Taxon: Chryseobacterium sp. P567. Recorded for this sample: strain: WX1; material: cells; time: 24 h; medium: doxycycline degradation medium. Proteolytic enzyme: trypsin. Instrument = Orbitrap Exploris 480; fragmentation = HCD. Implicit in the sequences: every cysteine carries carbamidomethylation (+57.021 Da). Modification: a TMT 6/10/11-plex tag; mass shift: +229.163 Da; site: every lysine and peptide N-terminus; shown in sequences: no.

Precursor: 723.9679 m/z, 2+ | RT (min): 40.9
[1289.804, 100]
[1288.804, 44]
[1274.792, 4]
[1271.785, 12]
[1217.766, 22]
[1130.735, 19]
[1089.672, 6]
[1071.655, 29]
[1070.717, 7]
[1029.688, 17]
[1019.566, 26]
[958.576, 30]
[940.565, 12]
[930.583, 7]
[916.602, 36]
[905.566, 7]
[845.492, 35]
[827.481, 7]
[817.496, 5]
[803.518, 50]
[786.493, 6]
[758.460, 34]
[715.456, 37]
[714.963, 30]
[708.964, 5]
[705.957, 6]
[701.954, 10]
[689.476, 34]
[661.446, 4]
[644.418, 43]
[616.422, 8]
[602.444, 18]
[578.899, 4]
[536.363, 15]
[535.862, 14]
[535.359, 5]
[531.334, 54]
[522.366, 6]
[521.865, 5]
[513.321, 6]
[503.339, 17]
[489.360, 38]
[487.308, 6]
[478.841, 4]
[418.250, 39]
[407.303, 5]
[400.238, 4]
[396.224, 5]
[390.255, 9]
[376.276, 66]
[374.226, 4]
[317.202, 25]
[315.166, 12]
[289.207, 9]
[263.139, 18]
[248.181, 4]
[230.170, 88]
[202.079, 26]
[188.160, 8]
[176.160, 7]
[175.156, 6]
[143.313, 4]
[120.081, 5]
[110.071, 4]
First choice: STLLNSLLK, very high
Modified residues: only the fixed ones | Formula: C60[13C]8H121N13[15N]2O18 | Calculated mass: 1445.9223 Da | Intensity explained: 67% | Bond coverage: 8 of 8 | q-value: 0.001 | From protein: tRNA modification GTPase MnmE (mnmE, A0A411DKM1) | Order taken from the database: none
Peaks accounted for: 230.170: intact tag; 289.207: a1+; 315.166: int LNS; 317.202: b1+; 376.276: y1+; 390.255: a2+; 400.238: b2-H2O+; 418.250: b2+; 489.360: y2+; 503.339: a3+; 513.321: b3-H2O+; 531.334: b3+; 602.444: y3+; 616.422: a4+; 644.418: b4+; 689.476: y4+; 714.963: parent-H2O++; 715.456: parent-NH3++; 758.460: b5+; 786.493: y5-NH3+; 803.518: y5+; 817.496: a6+; 827.481: b6-H2O+; 845.492: b6+; 916.602: y6+; 930.583: a7+; 940.565: b7-H2O+; 958.576: b7+; 1029.688: y7+; 1071.655: b8+; 1130.735: y8+